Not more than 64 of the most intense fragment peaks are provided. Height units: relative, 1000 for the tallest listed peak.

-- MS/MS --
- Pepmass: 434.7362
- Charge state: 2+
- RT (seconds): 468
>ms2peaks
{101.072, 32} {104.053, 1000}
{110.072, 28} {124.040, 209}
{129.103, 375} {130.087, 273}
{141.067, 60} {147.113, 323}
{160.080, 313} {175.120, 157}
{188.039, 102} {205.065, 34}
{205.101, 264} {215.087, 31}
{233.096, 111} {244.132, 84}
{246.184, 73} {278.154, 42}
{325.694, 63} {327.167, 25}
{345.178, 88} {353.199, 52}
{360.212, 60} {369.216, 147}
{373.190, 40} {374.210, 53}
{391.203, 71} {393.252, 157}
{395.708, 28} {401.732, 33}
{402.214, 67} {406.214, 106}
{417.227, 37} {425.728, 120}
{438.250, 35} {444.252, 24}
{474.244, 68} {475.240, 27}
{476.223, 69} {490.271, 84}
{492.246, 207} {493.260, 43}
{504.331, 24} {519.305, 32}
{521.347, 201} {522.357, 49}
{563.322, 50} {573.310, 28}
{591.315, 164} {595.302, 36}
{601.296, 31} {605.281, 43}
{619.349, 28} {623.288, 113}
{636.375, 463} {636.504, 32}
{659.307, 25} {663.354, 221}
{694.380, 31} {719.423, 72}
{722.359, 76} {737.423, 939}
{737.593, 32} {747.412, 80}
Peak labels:
- y(1) +K, 147.113
- y(2) +V, 246.184
- y(3) +F, 393.252
- y(4) +K, 521.347
- y(5) +D, 636.375
- y(6) +T, 737.423
- y(6) 2+, 369.216
- b(2) +MT, 233.096
- b(4) +DK, 476.223
- b(5) +F, 623.288
- b(6) +V, 722.359
- y(1)-H2O, 129.103
- y(1)-NH3, 130.087
- y(5)-NH3, 619.349
- y(6)-H2O 2+, 360.212
- b(2)-H2O, 215.087
- b(5)-H2O, 605.281
- a(2), 205.101
- parent-H2O 2+, 425.728
- int(DK), 244.132
- int(TDK-H2O), 327.167
- int(TDK), 345.178
- int(DKFV), 490.271
- int(TDKF), 492.246
- immonium M, 104.053
Proposed peptides:
1) MTDKFVK (confidence 0.99)
PTMs: none
Chemical formula: C39H65N9O11S
Calculated mass: 867.4524 Da
Precursor mass error: +6.2 ppm
Matched intensity: 67%
Cleavages seen: 6 of 6
Species: Acididesulfobacillus acetoxydans
Stretches of unproven order: none

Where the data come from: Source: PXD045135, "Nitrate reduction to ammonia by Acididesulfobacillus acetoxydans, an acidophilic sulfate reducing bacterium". This one is from Acididesulfobacillus acetoxydans. Recorded for this sample: strain: DSM 29876; material: cells; medium: anoxic basal medium with glycerol and yeast extract; time: mid-exponential phase; treatment: sulfate as electron acceptor (20 mM sulfate). Enzymatic digestion was performed using trypsin. Acquisition details: instrument Orbitrap Exploris 480, fragmentation HCD.